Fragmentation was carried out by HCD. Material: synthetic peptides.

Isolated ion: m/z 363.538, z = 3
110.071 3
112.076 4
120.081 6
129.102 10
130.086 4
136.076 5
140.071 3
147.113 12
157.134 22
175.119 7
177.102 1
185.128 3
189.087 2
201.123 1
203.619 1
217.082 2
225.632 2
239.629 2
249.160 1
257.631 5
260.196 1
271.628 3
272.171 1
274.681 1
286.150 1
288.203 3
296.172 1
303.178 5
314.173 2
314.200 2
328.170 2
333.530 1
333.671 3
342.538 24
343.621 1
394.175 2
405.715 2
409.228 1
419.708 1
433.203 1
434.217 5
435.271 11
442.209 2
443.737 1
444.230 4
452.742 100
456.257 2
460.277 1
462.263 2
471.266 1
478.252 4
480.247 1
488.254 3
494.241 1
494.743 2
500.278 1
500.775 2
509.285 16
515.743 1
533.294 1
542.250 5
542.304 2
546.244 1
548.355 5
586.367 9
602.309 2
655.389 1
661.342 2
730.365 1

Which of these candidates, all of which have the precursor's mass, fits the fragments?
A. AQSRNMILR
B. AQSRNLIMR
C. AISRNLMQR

Result: C, AISRNLMQR. Looking at matched b and y ions, we get 3 for A, 2 for B and 10 for C.

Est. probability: 99%
Assignments:
452.742  y7^2
157.134  a2
509.285  y8^2
175.119  y1
303.178  y2
434.217  y3
444.230  y7-NH3^2
185.128  b2
661.342  y5
542.304  b5
500.775  y8-NH3^2
286.150  y2-NH3
500.278  y8-H2O^2
655.389  b6
201.123  int(IS)
409.228  y6^2
471.266  int(ISRN)
443.737  y7-H2O^2